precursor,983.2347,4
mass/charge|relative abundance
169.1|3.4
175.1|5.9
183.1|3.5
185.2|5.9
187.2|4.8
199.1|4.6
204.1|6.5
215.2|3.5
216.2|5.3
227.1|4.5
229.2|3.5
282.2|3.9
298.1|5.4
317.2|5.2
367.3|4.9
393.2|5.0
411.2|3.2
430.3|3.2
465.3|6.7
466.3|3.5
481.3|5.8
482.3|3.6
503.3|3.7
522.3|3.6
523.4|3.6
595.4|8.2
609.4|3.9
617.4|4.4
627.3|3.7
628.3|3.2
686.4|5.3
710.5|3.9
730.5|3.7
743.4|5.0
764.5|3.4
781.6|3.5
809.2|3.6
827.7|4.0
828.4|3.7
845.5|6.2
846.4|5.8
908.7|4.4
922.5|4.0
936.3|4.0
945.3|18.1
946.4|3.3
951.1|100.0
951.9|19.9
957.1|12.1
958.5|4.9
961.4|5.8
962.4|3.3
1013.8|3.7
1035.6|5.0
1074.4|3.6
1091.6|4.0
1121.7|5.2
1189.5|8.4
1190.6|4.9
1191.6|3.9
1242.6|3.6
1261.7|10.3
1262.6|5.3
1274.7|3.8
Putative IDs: none found

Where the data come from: Derived from Mus musculus. The data come from Orbitrap Fusion Lumos. MS2 resolution: low (0.5 m/z tolerance).